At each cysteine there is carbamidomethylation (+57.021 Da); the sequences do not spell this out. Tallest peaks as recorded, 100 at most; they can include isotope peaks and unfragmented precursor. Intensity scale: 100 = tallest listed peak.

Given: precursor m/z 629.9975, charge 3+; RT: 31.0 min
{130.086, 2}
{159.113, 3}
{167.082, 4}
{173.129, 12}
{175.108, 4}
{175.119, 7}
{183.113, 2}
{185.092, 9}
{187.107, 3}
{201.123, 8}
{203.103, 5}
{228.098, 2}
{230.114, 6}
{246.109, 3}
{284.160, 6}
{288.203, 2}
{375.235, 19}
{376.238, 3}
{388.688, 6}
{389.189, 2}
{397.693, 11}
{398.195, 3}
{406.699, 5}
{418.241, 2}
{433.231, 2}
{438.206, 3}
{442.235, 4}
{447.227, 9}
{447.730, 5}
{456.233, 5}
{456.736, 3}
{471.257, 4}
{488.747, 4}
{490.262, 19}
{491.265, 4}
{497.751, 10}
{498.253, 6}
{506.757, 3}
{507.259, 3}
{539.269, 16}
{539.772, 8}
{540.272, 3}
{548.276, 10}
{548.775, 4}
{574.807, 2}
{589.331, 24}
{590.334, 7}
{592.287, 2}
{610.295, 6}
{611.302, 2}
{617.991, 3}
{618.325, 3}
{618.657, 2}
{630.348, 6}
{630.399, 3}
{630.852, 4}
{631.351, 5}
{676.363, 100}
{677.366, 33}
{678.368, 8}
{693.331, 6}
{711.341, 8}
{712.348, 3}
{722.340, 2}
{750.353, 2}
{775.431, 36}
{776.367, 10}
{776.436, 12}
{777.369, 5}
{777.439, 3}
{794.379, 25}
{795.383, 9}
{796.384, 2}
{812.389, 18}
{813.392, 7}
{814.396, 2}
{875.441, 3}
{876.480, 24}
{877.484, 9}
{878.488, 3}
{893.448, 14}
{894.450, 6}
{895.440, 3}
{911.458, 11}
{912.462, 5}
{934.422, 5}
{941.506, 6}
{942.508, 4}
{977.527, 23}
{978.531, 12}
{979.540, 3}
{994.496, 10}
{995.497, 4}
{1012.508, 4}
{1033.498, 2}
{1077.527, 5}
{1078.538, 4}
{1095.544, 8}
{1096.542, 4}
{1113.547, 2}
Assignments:
175.119  y1 +R
288.203  y2 +L
375.235  y3 +S
490.262  y4 +D
589.331  y5 +V
676.363  y6 +S
775.431  y7 +V
876.480  y8 +T
977.527  y9 +T
230.114  b2 +TQ
438.206  b4 +AH
610.295  b6 +TA
711.341  b7 +T
812.389  b8 +T
406.699  b8++
911.458  b9 +V
456.233  b9++
1012.508  b10 +T
506.757  b10++
1113.547  b11 +T
592.287  b6-H2O
693.331  b7-H2O
794.379  b8-H2O
397.693  b8-H2O++
893.448  b9-H2O
447.227  b9-H2O++
994.496  b10-H2O
497.751  b10-H2O++
1095.544  b11-H2O
548.276  b11-H2O++
159.113  int VS-CO
173.129  int TV-CO
175.108  int TT-CO
183.113  int TV-H2O
185.092  int TT-H2O
187.107  int VS
201.123  int TV
203.103  int TT
376.238  y3 isotope
398.195  b8-H2O++ isotope
447.730  b9-H2O++ isotope
456.736  b9++ isotope
491.265  y4 isotope
498.253  b10-H2O++ isotope
507.259  b10++ isotope
548.775  b11-H2O++ isotope
590.334  y5 isotope
611.302  b6 isotope
677.366  y6 isotope
678.368  y6 2nd isotope
712.348  b7 isotope
776.436  y7 isotope
777.439  y7 2nd isotope
795.383  b8-H2O isotope
796.384  b8-H2O 2nd isotope
813.392  b8 isotope
814.396  b8 2nd isotope
877.484  y8 isotope
878.488  y8 2nd isotope
894.450  b9-H2O isotope
912.462  b9 isotope
978.531  y9 isotope
979.540  y9 2nd isotope
995.497  b10-H2O isotope
1096.542  b11-H2O isotope
Sequences that fit:
1. TQAHTATTVTTVSVDSLR | 99%
Theoretical neutral mass: 1886.9698 Da
Cleavages seen: 14 of 17
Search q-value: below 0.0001
Measured neutral mass: 1886.971 Da
Stretches of unproven order: T1-Q2, A3-H4, T5-A6

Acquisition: The sample was sourced from Cupriavidus necator H16. Conditions of this sample: strain: H16 (DSM 428); genome: GCA_000009285.2; material: whole cells; setting: chemostat steady state; medium: minimal medium, ammonium limitation (fructose carbon source); dilution rate: 0.25 per hour. Cleaved with trypsin. Instrument and fragmentation method: Q Exactive HF, HCD.